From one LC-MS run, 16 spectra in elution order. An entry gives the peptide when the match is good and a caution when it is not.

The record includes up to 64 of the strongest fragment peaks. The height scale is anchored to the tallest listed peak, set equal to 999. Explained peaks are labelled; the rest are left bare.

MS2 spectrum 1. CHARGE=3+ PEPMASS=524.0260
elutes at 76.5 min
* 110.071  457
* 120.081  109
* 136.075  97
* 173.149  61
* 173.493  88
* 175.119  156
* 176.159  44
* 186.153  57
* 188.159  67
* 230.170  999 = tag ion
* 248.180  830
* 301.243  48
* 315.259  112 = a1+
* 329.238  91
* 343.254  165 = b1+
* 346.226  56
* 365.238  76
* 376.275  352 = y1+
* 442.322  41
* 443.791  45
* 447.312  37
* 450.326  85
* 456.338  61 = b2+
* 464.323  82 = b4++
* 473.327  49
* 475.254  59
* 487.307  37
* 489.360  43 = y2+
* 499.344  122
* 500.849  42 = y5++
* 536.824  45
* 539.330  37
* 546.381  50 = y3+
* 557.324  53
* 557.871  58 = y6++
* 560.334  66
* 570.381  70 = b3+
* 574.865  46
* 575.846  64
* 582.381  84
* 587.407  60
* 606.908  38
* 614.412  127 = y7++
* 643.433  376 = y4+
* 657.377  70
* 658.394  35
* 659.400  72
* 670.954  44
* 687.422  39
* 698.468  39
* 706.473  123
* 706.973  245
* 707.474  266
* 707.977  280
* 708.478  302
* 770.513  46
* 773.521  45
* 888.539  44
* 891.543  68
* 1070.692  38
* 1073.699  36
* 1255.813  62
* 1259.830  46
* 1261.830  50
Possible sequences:
- (+229.16)-ILNK(+229.16)PGLK(+229.16) (99%)
Mass error: -1.6 ppm

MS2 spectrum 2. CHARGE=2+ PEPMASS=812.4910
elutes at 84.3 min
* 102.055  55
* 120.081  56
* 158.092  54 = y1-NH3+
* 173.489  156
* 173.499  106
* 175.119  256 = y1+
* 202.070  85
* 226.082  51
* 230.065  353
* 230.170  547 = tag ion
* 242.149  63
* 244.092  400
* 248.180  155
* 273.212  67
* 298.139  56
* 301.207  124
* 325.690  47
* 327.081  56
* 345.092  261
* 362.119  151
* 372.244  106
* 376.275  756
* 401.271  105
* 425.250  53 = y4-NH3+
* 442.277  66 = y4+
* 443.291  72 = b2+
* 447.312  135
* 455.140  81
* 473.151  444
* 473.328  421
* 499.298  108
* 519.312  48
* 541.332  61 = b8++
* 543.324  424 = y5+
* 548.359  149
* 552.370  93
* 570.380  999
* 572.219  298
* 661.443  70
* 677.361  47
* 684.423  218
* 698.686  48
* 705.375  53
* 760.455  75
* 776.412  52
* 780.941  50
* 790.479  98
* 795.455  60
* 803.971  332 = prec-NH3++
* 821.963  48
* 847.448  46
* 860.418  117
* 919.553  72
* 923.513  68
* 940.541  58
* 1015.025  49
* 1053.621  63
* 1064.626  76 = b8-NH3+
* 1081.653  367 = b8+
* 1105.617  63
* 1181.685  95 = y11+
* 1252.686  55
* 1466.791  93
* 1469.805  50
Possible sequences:
- (+229.16)-GRPSLILDTPGLR (90%)
Mass error: +0.2 ppm

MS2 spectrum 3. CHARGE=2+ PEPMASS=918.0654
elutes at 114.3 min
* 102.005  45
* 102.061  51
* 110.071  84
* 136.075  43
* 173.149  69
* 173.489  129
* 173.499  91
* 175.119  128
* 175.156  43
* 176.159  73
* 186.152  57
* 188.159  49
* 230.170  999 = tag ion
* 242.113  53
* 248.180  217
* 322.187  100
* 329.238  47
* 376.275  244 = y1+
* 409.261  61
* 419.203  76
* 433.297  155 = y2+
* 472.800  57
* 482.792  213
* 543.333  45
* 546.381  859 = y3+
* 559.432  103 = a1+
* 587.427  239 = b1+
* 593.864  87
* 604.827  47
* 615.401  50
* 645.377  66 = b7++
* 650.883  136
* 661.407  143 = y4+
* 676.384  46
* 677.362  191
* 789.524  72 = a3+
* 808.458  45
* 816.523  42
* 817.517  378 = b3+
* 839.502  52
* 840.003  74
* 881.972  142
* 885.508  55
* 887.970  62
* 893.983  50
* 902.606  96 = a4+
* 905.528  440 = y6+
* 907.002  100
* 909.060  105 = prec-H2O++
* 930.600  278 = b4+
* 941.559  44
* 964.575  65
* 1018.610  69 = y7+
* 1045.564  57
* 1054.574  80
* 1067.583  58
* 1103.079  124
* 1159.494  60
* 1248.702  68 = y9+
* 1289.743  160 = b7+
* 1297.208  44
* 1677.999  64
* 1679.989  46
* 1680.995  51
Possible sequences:
- (+229.16)-K(+229.16)TEIPFDLGK(+229.16) (99%)
Mass error: -0.6 ppm

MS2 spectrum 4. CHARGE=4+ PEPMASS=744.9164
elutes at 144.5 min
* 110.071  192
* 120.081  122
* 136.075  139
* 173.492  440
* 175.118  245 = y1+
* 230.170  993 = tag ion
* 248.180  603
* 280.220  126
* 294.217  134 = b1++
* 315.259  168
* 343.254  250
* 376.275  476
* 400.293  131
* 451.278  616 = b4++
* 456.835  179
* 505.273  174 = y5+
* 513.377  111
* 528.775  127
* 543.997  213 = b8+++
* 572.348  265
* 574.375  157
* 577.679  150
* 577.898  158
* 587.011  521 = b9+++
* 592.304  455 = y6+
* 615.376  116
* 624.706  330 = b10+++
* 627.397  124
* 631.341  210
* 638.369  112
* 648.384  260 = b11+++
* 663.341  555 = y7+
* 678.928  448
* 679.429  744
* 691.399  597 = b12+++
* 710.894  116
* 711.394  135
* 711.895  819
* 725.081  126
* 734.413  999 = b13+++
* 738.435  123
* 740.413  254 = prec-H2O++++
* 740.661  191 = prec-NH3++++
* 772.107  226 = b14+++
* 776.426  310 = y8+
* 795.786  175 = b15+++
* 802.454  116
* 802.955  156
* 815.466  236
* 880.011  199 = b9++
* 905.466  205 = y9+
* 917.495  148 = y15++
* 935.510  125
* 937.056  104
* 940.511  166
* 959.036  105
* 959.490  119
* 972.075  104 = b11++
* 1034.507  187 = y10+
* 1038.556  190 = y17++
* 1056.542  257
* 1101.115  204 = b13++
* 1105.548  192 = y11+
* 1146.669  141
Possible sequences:
- (+229.16)-K(+229.16)QADLEK(+229.16)EELAEELASSVSGR (99%)
Mass error: -0.6 ppm

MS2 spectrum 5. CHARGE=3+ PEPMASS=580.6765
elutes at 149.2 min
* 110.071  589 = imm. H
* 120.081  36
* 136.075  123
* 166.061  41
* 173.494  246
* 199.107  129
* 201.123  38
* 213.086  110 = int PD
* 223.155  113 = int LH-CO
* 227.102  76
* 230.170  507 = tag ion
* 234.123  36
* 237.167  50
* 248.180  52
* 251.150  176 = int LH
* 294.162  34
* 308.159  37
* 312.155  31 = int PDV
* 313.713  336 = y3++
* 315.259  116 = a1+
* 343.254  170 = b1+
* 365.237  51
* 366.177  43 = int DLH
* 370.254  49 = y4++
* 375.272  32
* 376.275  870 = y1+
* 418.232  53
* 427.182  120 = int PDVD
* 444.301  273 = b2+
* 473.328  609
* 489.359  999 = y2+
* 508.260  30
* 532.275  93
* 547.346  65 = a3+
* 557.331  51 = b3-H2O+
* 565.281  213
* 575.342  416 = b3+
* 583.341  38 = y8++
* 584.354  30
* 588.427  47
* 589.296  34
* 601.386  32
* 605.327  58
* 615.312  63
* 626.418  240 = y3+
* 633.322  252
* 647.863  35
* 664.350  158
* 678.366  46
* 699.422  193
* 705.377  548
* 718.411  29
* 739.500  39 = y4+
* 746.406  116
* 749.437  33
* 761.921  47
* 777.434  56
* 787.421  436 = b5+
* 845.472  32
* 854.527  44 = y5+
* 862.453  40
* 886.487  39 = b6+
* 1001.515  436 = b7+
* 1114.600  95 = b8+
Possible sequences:
- (+229.16)-ITMPDVDLHLK(+229.16) (99%)
Mass error: +1.1 ppm

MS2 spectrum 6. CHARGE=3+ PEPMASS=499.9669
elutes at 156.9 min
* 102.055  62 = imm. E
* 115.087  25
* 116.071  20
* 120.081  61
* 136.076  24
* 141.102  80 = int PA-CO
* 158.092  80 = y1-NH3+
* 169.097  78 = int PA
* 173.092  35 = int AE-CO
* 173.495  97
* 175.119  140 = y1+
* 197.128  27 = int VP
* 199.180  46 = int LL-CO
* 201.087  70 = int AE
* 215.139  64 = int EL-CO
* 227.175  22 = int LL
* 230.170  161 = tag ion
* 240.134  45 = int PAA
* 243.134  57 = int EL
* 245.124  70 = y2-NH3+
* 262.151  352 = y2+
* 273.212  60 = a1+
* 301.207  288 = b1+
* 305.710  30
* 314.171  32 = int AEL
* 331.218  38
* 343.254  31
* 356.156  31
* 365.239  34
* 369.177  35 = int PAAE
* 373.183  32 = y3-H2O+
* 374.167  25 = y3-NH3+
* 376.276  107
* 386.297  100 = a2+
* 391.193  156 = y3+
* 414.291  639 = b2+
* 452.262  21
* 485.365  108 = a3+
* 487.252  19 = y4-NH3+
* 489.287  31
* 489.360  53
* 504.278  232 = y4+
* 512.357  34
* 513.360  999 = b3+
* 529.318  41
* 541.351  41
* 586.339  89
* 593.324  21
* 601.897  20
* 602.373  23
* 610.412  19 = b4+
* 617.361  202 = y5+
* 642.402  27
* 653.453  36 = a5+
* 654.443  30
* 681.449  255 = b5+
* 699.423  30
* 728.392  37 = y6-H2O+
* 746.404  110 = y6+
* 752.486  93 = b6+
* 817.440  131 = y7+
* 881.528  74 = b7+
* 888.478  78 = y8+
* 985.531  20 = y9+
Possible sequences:
- (+229.16)-ALVPAAELLESR (99%)
Mass error: +1.6 ppm

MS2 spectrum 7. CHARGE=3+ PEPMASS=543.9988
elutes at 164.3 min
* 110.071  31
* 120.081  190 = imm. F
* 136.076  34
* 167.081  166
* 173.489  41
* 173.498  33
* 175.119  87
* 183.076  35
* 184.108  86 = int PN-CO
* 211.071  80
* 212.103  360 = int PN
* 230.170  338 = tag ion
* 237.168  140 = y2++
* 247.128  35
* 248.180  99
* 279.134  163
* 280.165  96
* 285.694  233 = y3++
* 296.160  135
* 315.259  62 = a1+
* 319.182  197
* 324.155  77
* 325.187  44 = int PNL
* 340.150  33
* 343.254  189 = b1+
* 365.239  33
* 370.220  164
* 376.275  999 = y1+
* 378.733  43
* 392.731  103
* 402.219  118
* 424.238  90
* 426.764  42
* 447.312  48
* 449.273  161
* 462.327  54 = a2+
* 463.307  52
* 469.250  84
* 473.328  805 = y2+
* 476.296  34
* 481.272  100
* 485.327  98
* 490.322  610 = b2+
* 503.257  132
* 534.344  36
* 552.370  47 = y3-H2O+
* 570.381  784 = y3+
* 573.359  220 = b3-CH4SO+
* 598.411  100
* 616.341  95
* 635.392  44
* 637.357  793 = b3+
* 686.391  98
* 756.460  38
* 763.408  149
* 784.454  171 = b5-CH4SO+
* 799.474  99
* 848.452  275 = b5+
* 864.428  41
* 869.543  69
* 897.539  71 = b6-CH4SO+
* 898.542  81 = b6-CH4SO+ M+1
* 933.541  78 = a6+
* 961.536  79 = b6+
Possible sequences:
- (+229.16)-LFM(+15.99)PNLVPPK(+229.16) (99%)
Mass error: +1.0 ppm

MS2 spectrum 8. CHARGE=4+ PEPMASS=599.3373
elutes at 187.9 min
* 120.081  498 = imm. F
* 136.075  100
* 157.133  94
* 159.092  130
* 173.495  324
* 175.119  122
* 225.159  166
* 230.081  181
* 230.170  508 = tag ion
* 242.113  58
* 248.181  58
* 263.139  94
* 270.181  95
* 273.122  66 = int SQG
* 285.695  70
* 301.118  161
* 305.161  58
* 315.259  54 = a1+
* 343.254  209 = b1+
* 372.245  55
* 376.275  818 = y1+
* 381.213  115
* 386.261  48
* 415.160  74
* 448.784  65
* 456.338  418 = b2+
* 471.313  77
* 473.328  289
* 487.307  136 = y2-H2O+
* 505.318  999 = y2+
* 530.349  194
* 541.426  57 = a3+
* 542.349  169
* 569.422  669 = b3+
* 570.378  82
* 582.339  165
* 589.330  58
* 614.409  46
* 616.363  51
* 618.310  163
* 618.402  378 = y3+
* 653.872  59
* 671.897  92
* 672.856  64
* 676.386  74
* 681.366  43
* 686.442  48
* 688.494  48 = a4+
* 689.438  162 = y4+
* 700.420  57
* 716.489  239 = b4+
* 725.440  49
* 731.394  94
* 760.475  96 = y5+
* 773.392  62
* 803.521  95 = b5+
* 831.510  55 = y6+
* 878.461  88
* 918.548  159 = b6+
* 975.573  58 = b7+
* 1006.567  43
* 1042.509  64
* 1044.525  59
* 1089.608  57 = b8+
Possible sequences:
- (+229.16)-LLLFSDGNSQGTTAAAIEK(+229.16) (99%)
Mass error: -0.3 ppm
Probable co-eluting peptide: (+229.16)-SWDIFFR, charge 2, m/z 600.33; its peaks: 175.119 is y1+, 582.339 is y4+, 618.310 is b3+, 731.394 is b4+, 878.461 is b5+

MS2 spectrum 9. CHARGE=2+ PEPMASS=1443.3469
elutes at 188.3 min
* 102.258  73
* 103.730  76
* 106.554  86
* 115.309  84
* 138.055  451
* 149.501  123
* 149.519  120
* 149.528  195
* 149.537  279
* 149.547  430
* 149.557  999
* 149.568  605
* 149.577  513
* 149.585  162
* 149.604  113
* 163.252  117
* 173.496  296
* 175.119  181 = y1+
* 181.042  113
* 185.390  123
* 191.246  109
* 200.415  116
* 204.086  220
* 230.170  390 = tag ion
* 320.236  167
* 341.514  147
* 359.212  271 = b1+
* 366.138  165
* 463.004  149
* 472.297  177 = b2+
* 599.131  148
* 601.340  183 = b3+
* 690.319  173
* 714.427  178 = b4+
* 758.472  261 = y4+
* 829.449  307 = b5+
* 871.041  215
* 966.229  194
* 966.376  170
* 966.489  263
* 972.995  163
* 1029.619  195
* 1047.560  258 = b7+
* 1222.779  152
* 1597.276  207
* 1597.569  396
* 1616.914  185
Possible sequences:
- (+229.16)-EIELDFAVPLK(+229.16)DVTVPEK(+229.16)R (90%)
Mass error: -3.1 ppm

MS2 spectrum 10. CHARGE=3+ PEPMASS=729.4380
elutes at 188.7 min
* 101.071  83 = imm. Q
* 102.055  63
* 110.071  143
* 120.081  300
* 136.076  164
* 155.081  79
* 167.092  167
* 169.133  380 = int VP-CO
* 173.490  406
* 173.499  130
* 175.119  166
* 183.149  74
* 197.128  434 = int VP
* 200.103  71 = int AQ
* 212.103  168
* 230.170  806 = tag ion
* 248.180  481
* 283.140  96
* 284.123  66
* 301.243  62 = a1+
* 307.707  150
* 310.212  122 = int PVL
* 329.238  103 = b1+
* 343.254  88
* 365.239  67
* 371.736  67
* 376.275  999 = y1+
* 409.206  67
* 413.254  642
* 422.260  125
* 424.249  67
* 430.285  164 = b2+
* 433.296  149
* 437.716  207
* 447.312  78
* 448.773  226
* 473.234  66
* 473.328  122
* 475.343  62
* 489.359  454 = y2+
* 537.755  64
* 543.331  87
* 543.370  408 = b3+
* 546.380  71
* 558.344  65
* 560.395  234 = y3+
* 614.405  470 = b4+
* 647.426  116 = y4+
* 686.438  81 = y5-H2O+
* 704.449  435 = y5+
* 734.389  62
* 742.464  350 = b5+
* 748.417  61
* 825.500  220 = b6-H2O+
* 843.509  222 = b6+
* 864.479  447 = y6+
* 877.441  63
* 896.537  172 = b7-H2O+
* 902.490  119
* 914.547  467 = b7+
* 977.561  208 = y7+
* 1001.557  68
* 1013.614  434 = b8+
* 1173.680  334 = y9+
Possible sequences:
- (+229.16)-VTLAQTAVPVLC(+57.02)GSALK(+229.16) (99%)
Mass error: +0.5 ppm

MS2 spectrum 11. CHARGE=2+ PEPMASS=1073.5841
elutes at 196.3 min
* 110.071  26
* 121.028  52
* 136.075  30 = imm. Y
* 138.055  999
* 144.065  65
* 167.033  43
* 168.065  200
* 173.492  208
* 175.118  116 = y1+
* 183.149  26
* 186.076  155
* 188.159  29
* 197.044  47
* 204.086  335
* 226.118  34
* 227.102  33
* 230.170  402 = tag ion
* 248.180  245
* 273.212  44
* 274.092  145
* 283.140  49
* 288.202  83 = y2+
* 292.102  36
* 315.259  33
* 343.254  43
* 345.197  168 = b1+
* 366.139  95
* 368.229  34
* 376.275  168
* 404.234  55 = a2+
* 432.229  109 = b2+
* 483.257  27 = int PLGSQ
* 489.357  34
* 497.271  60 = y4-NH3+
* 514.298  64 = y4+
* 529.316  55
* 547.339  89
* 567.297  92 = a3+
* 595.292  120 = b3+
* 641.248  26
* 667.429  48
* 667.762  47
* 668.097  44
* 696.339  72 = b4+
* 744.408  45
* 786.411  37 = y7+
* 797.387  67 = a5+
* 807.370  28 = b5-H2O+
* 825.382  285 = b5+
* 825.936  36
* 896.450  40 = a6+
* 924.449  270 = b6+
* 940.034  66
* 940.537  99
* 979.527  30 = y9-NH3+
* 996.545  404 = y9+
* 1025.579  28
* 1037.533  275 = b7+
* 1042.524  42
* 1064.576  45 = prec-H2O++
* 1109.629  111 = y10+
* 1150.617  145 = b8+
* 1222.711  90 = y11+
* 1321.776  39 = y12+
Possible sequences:
- (+229.16)-DSYTEVLLPLGSQPELR (99%)
Mass error: +0.7 ppm

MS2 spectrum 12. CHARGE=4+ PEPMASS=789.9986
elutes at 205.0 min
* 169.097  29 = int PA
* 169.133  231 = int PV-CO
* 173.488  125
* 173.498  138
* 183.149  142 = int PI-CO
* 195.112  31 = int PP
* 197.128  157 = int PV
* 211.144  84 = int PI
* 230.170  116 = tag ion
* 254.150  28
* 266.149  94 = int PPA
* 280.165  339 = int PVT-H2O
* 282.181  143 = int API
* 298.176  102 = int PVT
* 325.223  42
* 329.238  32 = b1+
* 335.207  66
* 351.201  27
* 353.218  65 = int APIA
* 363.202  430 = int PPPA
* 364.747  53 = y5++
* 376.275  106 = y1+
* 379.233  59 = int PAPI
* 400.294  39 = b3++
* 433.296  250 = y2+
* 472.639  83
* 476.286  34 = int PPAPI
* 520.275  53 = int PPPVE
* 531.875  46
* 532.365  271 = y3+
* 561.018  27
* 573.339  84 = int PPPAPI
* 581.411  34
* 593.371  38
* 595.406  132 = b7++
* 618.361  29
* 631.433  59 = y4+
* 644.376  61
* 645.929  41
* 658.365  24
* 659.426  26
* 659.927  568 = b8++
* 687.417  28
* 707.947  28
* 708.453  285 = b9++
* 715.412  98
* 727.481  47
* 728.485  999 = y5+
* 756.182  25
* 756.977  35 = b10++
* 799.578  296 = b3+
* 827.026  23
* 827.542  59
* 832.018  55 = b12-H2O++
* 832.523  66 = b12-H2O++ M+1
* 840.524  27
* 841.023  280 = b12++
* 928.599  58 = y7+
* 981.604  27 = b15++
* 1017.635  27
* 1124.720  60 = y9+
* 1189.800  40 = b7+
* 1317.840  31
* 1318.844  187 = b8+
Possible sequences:
- (+229.16)-VIK(+229.16)PPPVEPPPAPIAAPVTVPVVGK(+229.16) (99%)
Mass error: -0.2 ppm

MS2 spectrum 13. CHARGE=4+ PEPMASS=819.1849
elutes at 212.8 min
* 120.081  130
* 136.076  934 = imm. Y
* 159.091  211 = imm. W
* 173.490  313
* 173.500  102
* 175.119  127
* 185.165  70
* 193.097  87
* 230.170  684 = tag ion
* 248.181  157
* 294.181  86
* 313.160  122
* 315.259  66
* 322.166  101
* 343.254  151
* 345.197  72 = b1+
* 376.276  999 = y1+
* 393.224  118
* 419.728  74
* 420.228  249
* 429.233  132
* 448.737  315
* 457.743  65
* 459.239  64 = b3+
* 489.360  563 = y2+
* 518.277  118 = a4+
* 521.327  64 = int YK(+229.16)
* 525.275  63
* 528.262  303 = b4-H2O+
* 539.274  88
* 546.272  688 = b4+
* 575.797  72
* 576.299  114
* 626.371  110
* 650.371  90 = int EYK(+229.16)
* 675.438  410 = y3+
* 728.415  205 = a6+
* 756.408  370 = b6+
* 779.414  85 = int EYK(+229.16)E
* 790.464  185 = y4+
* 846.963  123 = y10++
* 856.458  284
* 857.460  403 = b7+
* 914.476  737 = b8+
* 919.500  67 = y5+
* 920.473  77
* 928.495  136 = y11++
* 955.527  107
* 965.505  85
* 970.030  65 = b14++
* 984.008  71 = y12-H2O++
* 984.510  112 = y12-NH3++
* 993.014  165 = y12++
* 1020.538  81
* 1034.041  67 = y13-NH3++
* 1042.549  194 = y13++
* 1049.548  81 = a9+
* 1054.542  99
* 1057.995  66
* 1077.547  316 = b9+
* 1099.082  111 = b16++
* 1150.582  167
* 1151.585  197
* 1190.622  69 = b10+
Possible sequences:
- (+229.16)-DGGSPITGYLVEYK(+229.16)EEGTEDWIK(+229.16) (99%)
Mass error: +1.3 ppm

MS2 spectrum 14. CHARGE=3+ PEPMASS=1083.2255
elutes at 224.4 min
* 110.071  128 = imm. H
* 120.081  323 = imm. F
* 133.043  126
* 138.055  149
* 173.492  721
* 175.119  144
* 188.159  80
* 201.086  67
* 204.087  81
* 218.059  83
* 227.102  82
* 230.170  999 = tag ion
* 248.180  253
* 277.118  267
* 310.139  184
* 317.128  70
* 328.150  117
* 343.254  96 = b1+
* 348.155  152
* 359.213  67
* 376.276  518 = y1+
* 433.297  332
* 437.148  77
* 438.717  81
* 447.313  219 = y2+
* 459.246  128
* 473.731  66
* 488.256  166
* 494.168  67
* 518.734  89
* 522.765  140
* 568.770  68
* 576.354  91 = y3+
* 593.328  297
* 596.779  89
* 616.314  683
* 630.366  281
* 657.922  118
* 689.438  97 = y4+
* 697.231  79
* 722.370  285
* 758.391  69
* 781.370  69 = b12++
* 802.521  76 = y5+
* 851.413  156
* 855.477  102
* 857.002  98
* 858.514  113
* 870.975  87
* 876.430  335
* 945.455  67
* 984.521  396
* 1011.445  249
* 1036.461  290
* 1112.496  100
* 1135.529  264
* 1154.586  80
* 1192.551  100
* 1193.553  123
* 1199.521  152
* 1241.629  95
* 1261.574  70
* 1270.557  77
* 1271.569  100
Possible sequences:
- (+229.16)-LSDVDRDGMLDDEEFALASHLIEAK(+229.16) (90%)
Mass error: +1.9 ppm

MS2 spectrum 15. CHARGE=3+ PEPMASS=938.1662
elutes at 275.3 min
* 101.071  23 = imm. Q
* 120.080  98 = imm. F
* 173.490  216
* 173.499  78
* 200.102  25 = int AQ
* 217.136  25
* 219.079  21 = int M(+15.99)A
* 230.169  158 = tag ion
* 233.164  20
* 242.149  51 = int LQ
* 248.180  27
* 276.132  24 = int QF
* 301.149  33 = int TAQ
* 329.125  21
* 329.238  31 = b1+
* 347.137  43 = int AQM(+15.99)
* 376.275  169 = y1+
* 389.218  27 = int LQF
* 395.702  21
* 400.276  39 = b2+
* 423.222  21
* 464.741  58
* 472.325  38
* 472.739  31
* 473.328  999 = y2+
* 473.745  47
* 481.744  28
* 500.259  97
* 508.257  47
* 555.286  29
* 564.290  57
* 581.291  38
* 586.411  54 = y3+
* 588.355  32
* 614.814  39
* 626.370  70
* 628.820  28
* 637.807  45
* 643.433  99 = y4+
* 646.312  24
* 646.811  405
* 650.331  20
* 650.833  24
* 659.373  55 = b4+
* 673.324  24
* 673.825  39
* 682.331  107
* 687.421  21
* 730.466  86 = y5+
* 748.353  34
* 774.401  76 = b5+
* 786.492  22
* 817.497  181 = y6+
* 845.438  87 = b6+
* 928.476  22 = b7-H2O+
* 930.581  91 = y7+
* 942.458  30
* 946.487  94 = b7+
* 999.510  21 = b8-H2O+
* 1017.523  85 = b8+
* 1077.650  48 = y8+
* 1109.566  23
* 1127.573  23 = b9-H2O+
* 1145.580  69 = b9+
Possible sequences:
- (+229.16)-VAMQDATAQM(+15.99)AMLQFISSGLPK(+229.16) (98%)
Mass error: +1.0 ppm

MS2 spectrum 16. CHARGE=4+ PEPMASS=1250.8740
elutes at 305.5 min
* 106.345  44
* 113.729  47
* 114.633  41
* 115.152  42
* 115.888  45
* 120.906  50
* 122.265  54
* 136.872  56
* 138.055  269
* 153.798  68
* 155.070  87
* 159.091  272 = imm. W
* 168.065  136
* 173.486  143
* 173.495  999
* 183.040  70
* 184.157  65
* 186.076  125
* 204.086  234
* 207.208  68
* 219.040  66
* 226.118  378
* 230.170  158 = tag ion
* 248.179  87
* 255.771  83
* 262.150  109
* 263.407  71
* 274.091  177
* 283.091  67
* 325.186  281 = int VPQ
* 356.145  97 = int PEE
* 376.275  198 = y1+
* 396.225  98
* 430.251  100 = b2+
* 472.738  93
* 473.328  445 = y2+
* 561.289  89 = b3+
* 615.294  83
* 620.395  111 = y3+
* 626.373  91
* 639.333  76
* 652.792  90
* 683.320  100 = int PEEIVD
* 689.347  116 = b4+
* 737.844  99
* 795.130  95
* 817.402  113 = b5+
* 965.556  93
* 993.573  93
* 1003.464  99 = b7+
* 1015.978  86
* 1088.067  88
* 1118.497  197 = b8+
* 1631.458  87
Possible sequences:
- (+229.16)-EAMQQADDWLGVPQVIAPEEIVDPNVDEHSVM(+15.99)TYLSQFPK(+229.16) (60%)
- something else (40%)

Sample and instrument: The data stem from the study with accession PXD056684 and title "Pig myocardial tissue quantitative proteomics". Taxon: Sus scrofa domesticus. Sample details: strain: Large White; material: myocardial tissue. The peptides result from digestion with trypsin. The fragmentation method was HCD, and the measurements were made on Orbitrap Fusion.